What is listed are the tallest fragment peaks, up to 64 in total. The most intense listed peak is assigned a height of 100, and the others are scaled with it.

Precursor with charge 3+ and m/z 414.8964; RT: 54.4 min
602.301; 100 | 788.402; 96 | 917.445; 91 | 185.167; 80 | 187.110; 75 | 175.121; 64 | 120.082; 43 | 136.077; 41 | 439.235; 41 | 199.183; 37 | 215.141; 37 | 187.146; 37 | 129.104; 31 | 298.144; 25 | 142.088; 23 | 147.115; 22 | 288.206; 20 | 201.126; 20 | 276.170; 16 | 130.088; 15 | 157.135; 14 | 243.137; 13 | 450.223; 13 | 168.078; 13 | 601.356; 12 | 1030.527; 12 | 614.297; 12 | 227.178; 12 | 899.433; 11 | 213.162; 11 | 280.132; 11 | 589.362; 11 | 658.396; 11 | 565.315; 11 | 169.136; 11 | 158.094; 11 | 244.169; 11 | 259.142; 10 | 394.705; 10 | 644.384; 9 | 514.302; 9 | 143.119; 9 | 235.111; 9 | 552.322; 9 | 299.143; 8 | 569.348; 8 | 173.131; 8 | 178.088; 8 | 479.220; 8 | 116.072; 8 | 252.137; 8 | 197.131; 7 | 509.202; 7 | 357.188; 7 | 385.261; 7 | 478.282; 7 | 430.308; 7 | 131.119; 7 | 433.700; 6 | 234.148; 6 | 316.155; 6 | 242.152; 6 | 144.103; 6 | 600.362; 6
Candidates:
1. VIIEK[Carboxymethyl]YYTR, probability 0.75
2. anything else, probability 0.25
Precursor neutral mass: 1241.667 Da
Peak assignments: 602.301 y4, 788.402 y5, 917.445 y6, 185.167 a2, 175.121 y1, 136.077 immonium Y, 439.235 y3, 199.183 II-CO internal, 215.141 IE-CO internal, 298.144 EK[Carboxymethyl]-H2O internal, 276.170 y2, 243.137 IE internal, 450.223 y6-H2O^2, 1030.527 y7, 227.178 II internal, 899.433 y6-H2O, 213.162 b2, 158.094 y1-NH3, 259.142 y2-NH3, 394.705 y5^2, 479.220 EK[Carboxymethyl]Y internal, 316.155 EK[Carboxymethyl] internal

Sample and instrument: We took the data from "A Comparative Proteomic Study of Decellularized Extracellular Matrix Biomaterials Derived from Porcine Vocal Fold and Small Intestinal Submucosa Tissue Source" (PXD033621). Source organism: Sus scrofa. Recorded for this sample: material: small intestinal submucosa; treatment: decellularized (commercial). Digestion of the proteins employed trypsin. Spectra were acquired on Orbitrap Fusion.